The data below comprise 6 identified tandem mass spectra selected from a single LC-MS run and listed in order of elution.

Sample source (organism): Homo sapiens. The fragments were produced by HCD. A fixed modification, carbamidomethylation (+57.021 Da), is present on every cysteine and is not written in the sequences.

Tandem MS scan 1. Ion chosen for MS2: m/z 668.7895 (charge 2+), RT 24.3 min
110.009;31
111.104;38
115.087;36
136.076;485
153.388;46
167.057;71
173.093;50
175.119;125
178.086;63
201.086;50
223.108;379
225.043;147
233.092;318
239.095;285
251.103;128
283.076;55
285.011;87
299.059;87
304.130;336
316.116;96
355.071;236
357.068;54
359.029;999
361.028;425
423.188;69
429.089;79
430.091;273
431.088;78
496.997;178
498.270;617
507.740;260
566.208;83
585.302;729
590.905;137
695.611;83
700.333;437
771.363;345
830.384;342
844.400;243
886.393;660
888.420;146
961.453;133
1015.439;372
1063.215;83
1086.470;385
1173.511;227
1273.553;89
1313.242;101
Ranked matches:
* YSAEDADSPPER	very strong, 99%
Formula: C55H81N15O24
Monoisotopic mass: 1335.5579 Da
Mass error: +4.9 ppm
From protein: Spermatogenesis-associated protein 20 (SPATA20, Q8TB22)
Position in protein: 380-391
Species: Homo sapiens
Stretches of unproven order: P9-E11
Peak identities: 585.302 is y5; 886.393 is y8; 498.270 is y4; 136.076 is Imm-Y; 700.333 is y6; 1086.470 is y10; 223.108 is a2; 1015.439 is y9; 771.363 is y7; 304.130 is b3-H2O; 233.092 is b2-H2O; 1173.511 is y11; 251.103 is b2; 175.119 is y1; 316.116 is internal AED; 566.208 is b5; 201.086 is internal AE; 173.093 is internal AE-CO

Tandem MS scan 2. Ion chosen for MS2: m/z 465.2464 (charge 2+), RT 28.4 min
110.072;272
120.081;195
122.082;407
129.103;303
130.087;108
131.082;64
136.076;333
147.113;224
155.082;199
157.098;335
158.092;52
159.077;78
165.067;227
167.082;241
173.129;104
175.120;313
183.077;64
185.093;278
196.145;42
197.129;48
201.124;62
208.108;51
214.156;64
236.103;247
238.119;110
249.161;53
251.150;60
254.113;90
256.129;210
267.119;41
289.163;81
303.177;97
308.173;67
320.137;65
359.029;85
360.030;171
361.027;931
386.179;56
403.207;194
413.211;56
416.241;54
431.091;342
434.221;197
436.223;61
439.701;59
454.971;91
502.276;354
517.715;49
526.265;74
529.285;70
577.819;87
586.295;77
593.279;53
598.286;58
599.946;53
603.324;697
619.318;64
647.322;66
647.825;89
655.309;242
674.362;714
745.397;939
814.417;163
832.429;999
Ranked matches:
* PSAATVNNR	very strong, 99%
Formula: C37H64N14O14
Monoisotopic mass: 928.4726 Da
Mass error: +6.0 ppm
From protein: Spermatogenesis-associated protein 20 (SPATA20, Q8TB22)
Position in protein: 238-246
Species: Homo sapiens
Stretches of unproven order: none
Peak identities: 832.429 is y8; 745.397 is y7; 674.362 is y6; 603.324 is y5; 502.276 is y4; 157.098 is a2; 175.120 is y1; 185.093 is b2; 167.082 is b2-H2O; 256.129 is b3; 403.207 is y3; 814.417 is y8-H2O; 238.119 is b3-H2O; 173.129 is internal TV-CO; 289.163 is y2; 159.077 is internal SA; 586.295 is y5-NH3; 131.082 is internal SA-CO; 201.124 is internal TV; 386.179 is y3-NH3; 158.092 is y1-NH3

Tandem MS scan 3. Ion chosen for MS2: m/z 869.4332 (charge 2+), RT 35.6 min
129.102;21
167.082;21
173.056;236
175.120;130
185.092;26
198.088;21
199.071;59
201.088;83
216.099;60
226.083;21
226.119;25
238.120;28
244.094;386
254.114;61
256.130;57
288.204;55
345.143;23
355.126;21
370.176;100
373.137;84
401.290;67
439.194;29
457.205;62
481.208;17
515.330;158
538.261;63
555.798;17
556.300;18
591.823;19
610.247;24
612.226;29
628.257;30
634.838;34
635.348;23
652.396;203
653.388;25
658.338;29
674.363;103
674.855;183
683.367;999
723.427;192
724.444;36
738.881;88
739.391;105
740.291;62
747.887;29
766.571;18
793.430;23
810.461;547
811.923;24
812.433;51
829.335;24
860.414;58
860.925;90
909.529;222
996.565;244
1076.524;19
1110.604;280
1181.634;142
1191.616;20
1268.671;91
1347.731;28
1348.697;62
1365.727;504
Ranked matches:
* DGAEPSANSVSAHNLLR	very strong, 99%
Formula: C71H116N24O27
Monoisotopic mass: 1736.8442 Da
Mass error: +4.4 ppm
From protein: Spermatogenesis-associated protein 20 (SPATA20, Q8TB22)
Position in protein: 639-655
Species: Homo sapiens
Stretches of unproven order: none
Peak identities: 683.367 is y13++; 810.461 is y7; 1365.727 is y13; 244.094 is b3; 1110.604 is y10; 996.565 is y9; 173.056 is b2; 909.529 is y8; 652.396 is y5; 723.427 is y6; 674.855 is y13-NH3++; 515.330 is y4; 1181.634 is y11; 175.120 is y1; 674.363 is y13-H2O++; 370.176 is internal PSAN; 1268.671 is y12; 860.925 is parent-NH3++; 738.881 is y14-H2O++; 373.137 is b4; 201.088 is internal AE; 401.290 is y3; 457.205 is internal PSANS; 1348.697 is y13-NH3; 216.099 is a3; 860.414 is parent-H2O++; 256.130 is internal PSA; 288.204 is y2; 634.838 is y12++; 628.257 is b7; 747.887 is y14++; 1347.731 is y13-H2O; 238.120 is internal PSA-H2O; 185.092 is internal PS; 610.247 is b7-H2O; 811.923 is y16++; 829.335 is b9; 345.143 is a4; 793.430 is y7-NH3; 226.083 is b3-H2O; 355.126 is b4-H2O; 167.082 is internal PS-H2O; 556.300 is y10++ isotope; 555.798 is y10++

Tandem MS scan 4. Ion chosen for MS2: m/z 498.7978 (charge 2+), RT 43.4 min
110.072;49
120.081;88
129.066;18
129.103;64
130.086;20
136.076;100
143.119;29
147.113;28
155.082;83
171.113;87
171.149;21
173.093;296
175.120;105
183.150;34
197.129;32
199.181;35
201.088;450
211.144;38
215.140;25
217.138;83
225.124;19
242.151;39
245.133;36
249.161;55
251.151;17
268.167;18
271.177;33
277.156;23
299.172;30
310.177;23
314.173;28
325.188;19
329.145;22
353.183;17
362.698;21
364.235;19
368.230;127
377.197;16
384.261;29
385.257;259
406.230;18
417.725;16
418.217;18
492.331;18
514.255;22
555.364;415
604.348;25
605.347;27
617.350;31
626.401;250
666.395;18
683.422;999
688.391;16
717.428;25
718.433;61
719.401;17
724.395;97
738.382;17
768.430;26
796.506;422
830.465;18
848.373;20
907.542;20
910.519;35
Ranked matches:
* AELGAGLPLR	very strong, 99%
Formula: C44H77N13O13
Monoisotopic mass: 995.5764 Da
Mass error: +4.7 ppm
From protein: Spermatogenesis-associated protein 20 (SPATA20, Q8TB22)
Position in protein: 624-633
Species: Homo sapiens
Stretches of unproven order: A1-E2, G6-L7, P8-L9
Peak identities: 683.422 is y7; 201.088 is b2; 796.506 is y8; 555.364 is y5; 173.093 is a2; 385.257 is y3; 626.401 is y6; 368.230 is y3-NH3; 175.120 is y1; 171.113 is internal LG; 242.151 is internal LGA; 211.144 is internal LP; 183.150 is internal LP-CO; 271.177 is y2-NH3; 299.172 is internal LGAG; 143.119 is internal LG-CO; 314.173 is b3; 907.542 is y9-H2O; 666.395 is y7-NH3; 129.066 is internal GA; 268.167 is internal GLP; 353.183 is b4-H2O

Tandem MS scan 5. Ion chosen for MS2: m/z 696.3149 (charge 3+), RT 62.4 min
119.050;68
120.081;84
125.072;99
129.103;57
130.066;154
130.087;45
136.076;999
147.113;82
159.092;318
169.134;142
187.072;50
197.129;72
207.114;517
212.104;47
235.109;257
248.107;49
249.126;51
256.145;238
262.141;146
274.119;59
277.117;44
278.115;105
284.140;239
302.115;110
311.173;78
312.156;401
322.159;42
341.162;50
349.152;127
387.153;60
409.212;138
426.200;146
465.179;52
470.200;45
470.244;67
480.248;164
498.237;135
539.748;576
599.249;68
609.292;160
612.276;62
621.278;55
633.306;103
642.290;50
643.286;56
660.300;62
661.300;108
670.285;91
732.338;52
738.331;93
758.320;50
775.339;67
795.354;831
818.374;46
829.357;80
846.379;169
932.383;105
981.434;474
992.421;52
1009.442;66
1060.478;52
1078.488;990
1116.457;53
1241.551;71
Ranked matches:
* AYNPVDWYPWGQ(+0.98)EAFDK	very strong, 99%
Formula: C100H127N21O29
Monoisotopic mass: 2085.9109 Da
Mass error: +5.8 ppm
From protein: Spermatogenesis-associated protein 20 (SPATA20, Q8TB22)
Position in protein: 77-93
Species: Homo sapiens
Stretches of unproven order: A1-Y2, P4-D6
Peak identities: 136.076 is Imm-Y; 1078.488 is y9; 795.354 is y7; 539.748 is y9++; 207.114 is a2; 981.434 is y8; 312.156 is internal PVD; 159.092 is Imm-W; 235.109 is b2; 284.140 is internal PW; 256.145 is internal PW-CO; 846.379 is b7; 480.248 is y4; 609.292 is y5; 262.141 is y2; 426.200 is internal NPVD; 169.134 is internal PV-CO; 409.212 is y3; 498.237 is internal PVDW; 349.152 is b3; 302.115 is internal DW; 661.300 is internal PVDWY; 278.115 is internal YN; 738.331 is y6; 670.285 is internal PWGQ(+0.98)EA; 120.081 is Imm-F; 147.113 is y1; 829.357 is b7-NH3; 311.173 is internal NPV; 197.129 is internal PV; 1241.551 is y10; 599.249 is internal PWGQ(+0.98)E; 1009.442 is b8; 612.276 is y10-H2O++; 660.300 is b6; 387.153 is internal GQ(+0.98)EA; 274.119 is internal DW-CO; 129.103 is y1-H2O; 621.278 is y10++; 465.179 is internal DWY; 992.421 is b8-NH3; 1060.478 is y9-H2O; 187.072 is internal GQ(+0.98); 341.162 is internal PWG; 642.290 is b6-H2O; 212.104 is internal NP; 130.087 is y1-NH3

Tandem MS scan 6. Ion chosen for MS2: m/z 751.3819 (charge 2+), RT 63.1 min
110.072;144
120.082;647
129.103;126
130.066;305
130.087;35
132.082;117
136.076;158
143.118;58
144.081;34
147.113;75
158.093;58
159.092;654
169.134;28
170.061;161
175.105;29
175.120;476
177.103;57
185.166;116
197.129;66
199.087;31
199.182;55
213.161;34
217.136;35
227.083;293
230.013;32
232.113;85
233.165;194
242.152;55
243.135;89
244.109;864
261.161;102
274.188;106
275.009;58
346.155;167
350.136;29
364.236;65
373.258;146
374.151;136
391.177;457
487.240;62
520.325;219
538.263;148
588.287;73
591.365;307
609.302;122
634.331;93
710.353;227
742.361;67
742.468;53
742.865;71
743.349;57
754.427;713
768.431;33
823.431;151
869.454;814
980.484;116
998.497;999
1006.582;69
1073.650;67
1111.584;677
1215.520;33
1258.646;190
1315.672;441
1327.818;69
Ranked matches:
* WGFLEDYAFVVR	very strong, 99%
Formula: C74H100N16O18
Monoisotopic mass: 1500.7402 Da
Mass error: +6.1 ppm
From protein: Spermatogenesis-associated protein 20 (SPATA20, Q8TB22)
Position in protein: 571-582
Species: Homo sapiens
Stretches of unproven order: none
Peak identities: 998.497 is y8; 244.109 is b2; 869.454 is y7; 754.427 is y6; 1111.584 is y9; 159.092 is Imm-W; 120.082 is Imm-F; 175.120 is y1; 391.177 is b3; 1315.672 is y11; 591.365 is y5; 520.325 is y4; 233.165 is internal FL-CO; 1258.646 is y10; 136.076 is Imm-Y; 373.258 is y3; 980.484 is y8-H2O; 274.188 is y2; 261.161 is internal FL; 243.135 is internal LE; 742.865 is parent-NH3++; 158.093 is y1-NH3; 350.136 is internal DYA